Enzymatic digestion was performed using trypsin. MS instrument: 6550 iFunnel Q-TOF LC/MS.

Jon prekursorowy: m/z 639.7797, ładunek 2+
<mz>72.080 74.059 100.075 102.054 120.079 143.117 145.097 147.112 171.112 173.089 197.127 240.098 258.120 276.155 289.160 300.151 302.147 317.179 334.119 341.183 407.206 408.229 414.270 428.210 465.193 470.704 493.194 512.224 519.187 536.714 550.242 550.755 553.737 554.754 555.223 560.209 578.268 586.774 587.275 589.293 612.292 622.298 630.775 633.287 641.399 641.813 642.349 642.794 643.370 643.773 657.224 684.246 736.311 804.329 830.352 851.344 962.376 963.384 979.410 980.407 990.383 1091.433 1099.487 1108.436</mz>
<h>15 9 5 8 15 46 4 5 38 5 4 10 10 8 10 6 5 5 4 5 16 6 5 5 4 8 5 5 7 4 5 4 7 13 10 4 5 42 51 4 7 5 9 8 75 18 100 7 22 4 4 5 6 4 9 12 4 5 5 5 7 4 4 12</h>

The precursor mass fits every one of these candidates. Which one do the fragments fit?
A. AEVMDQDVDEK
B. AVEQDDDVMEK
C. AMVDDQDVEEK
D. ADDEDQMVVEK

Final answer: B, AVEQDDDVMEK. For the b and y ions, the match counts are 4 for A, 9 for B, 2 for C and 2 for D.

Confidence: 99%
Interpreted peaks: 72.080 immonium V | 102.054 immonium E | 143.117 a2 | 147.112 y1 | 171.112 b2 | 276.155 y2 | 300.151 b3 | 302.147 y5-18^2+ | 428.210 b4 | 630.775 parent-18^2+ | 736.311 y6 | 851.344 y7 | 962.376 y8-17 | 979.410 y8 | 980.407 y8 isotope | 1091.433 y9-17 | 1108.436 y9